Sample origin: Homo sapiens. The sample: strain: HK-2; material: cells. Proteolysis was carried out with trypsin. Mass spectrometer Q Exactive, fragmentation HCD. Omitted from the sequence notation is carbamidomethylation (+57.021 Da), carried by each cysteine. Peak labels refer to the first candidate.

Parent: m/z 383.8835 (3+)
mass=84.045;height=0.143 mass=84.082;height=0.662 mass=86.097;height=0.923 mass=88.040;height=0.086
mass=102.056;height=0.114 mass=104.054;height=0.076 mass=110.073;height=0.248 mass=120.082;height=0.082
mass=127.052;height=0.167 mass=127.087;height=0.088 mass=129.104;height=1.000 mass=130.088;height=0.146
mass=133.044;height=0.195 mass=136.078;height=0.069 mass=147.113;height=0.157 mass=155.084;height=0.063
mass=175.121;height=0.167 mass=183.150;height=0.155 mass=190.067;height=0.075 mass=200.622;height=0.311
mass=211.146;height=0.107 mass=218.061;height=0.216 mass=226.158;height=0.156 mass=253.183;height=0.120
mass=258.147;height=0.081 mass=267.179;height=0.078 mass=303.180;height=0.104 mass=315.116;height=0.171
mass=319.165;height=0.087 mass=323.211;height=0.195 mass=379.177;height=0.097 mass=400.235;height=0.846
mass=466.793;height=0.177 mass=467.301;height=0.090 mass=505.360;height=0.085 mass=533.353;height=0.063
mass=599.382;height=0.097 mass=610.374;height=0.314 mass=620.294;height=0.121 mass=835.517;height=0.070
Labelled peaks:
84.08  imm(K-NH3)
86.10  imm(L/I)
127.09  internal GP-CO
133.04  a(1)
155.08  internal GP
175.12  y(1)
183.15  internal PL-CO
190.07  a(2)
200.62  y(4)(2+)
211.15  internal PL
218.06  b(2)
226.16  internal PK
303.18  y(3)
315.12  b(3)
319.17  b(6)(2+)
323.21  internal PPK
400.24  y(4)
466.79  y(9)(2+)
533.35  internal PPKPL
610.37  y(6)
620.29  b(6)-NH3
835.52  y(8)
Candidate: CGPPKPLPAGR
Certainty: very strong, 99%
PTMs: only the fixed ones
Backbone bonds with an ion: 7 of 10
From protein: Glypican-4 (GPC4, O75487)
Protein positions: 341-351
Observed mass: 1148.629 Da
Peptide ends: one end was not made by the enzyme